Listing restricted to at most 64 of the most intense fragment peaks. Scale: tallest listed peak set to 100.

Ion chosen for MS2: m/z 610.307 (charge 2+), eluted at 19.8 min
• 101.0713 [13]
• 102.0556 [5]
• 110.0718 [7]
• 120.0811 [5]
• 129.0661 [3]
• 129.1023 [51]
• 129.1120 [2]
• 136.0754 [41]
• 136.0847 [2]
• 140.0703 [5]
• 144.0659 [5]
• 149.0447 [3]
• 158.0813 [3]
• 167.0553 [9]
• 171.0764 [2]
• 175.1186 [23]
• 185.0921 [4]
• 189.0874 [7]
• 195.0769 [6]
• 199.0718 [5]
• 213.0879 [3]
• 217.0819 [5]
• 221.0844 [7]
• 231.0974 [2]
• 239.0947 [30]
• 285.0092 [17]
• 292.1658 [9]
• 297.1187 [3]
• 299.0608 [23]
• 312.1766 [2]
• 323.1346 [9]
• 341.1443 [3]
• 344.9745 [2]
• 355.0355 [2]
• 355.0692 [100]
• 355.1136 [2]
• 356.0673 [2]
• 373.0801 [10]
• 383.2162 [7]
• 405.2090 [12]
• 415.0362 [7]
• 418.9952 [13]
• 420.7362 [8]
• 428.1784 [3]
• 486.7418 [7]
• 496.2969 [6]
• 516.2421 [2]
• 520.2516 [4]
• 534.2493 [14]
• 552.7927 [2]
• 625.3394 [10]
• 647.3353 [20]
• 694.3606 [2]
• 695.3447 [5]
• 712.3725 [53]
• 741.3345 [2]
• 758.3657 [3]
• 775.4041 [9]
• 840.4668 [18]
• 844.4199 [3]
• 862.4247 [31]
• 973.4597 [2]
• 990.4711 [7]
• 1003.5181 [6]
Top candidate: DTYKSEIAHR
How sure: 99%
Not ruled out: none found
Modified residues: none
Bonds covered: 9 of 9
Ion assignments:
m/z 102.0556: immonium E
m/z 110.0718: immonium H
m/z 129.1120: immonium R
m/z 136.0754: immonium Y
m/z 175.1186: y1
m/z 189.0874: a2
m/z 199.0718: b2-H2O
m/z 217.0819: b2
m/z 312.1766: y2
m/z 383.2162: y3
m/z 420.7362: y7^2
m/z 496.2969: y4
m/z 552.7927: y9^2
m/z 625.3394: y5
m/z 694.3606: y6-H2O
m/z 695.3447: y6-NH3
m/z 712.3725: y6
m/z 840.4668: y7
m/z 1003.5181: y8
Apparently also in the isolation window: ETQSQLETER (2+), giving b2 231.0974, y3 405.2090, y4 534.2493, y5 647.3353, y7 862.4247

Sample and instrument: The biological material was derived from Sus scrofa domesticus. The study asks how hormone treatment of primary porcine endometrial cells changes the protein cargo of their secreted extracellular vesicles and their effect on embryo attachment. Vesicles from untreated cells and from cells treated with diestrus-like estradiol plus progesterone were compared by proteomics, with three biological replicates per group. Digestion was done with trypsin. The mass spectrometer used for acquisition was Q Exactive.